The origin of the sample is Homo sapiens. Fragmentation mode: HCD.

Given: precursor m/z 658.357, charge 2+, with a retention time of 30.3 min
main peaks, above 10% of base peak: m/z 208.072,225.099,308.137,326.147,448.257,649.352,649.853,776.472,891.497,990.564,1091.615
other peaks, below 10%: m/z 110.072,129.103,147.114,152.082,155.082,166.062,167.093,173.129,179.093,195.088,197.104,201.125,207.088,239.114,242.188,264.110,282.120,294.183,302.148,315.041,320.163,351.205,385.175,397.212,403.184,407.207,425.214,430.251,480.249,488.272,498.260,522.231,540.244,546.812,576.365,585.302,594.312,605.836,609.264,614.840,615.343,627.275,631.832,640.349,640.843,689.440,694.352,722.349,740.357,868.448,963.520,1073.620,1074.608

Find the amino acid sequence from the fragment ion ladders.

The uncharged mass of the precursor at m/z 658.357 (2+) is 1314.699 Da.

Beginning at water plus a proton (19.018), read the y ions from the C-terminus:
y1 147.114: +128.096 = K
y2 294.183: +147.069 = F
y3 351.205: +57.022 = G
y4 448.257: +97.052 = P
y6 689.440: +241.183 = possibly K + L/I (order not shown)
y7 776.472: +87.032 = S
y8 891.497: +115.025 = D
y9 990.564: +99.067 = V
y10 1091.615: +101.051 = T
From the end of the y ladder to the whole peptide (MH+): 224.09 = possibly H + S (order not shown)

b ions: N-terminus first, starting mass one proton (1.007):
b2 225.099: +224.092 = possibly H + S (order not shown)
b3 326.147: +101.048 = T
b4 425.214: +99.067 = V
b5 540.244: +115.030 = D
b6 627.275: +87.031 = S
b7 740.357: +113.082 = L/I
b8 868.448: +128.091 = K

Sequence with mass gaps: <224.092>TVDSLKPGFK. Each L may be isoleucine.

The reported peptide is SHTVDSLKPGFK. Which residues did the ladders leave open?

- SH: calculated 224.091, observed 224.092
Its calculated mass is 1314.693 Da, and the precursor gives 1314.699.

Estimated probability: 0.99
Fragment annotation: [(110.072, "imm(H)"), (129.103, "y1-H2O"), (147.114, "y1"), (155.082, "internal-PG"), (173.129, "internal-TV-CO"), (197.104, "a2"), (201.125, "internal-TV"), (207.088, "b2-H2O"), (225.099, "b2"), (239.114, "internal-HT"), (242.188, "internal-LK"), (294.183, "y2"), (308.137, "b3-H2O"), (326.147, "b3"), (351.205, "y3"), (403.184, "internal-TVDS"), (407.207, "b4-H2O"), (425.214, "b4"), (448.257, "y4"), (522.231, "b5-H2O"), (540.244, "b5"), (585.302, "b11^2"), (605.836, "y11-H2O^2"), (609.264, "b6-H2O"), (614.840, "y11^2"), (615.343, "y11^2 M+1"), (627.275, "b6"), (649.352, "p-H2O^2"), (649.853, "p-H2O^2 M+1"), (689.440, "y6"), (722.349, "b7-H2O"), (740.357, "b7"), (776.472, "y7"), (868.448, "b8"), (891.497, "y8"), (990.564, "y9"), (1091.615, "y10")]